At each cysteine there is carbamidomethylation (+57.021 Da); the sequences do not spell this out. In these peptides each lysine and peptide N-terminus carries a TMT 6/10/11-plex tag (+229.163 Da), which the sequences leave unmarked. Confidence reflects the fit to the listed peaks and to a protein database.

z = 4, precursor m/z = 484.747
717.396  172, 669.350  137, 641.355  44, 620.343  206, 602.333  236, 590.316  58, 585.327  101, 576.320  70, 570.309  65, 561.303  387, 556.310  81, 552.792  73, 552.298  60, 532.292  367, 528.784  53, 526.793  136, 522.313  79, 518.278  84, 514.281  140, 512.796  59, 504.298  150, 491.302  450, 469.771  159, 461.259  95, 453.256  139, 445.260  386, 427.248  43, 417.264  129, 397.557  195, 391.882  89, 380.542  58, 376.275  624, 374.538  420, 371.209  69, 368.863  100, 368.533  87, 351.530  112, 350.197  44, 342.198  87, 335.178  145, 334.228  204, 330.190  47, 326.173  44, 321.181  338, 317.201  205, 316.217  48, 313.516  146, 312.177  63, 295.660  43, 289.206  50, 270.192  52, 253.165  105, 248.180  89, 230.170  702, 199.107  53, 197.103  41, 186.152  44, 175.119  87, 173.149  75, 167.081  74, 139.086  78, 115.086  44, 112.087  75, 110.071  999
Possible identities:
#1 SQSHLRNS(ph)PEDK: 99%
Mods: phosphorylation on S8
Formula: C72[13C]8H133N22[15N]2O29P
Monoisotopic mass: 1934.9617 Da
Source protein: Eukaryotic translation initiation factor 4E-binding protein 1 (EIF4EBP1, Q13541)
Residues: 94-105
Taxon: Homo sapiens
Stretches of unproven order: L5-R6
Peaks accounted for: immonium H 110.071 | immonium R-NH3 112.087 | tag ion 230.170 | internal LR 270.192 | a1 289.206 | b6+++ 313.516 | b1 317.201 | b4-H2O++ 326.173 | b4++ 335.178 | y4-H2O++ 350.197 | b7+++ 351.530 | y1 376.275 | a2 417.264 | b2-H2O 427.248 | b2 445.260 | b6-NH3++ 461.259 | b6++ 469.771 | y2 491.302 | a3 504.298 | b3-H2O 514.281 | b7-NH3++ 518.278 | b7++ 526.793 | y7-H3PO4++ 528.784 | b3 532.292 | b8-H3PO4++ 561.303 | y8-H3PO4++ 585.327 | y3-H2O 602.333 | y3 620.343 | a4 641.355 | b4 669.350 | y4 717.396

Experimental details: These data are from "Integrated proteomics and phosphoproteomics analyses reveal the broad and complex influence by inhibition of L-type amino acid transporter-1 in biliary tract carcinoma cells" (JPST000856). Material from Homo sapiens was analysed. Sample details: strain: HuCCT1; material: biliary tract cancer cells; extract: IMAC phosphopeptide enrichment. Digestion: trypsin. Source instrument: Q Exactive.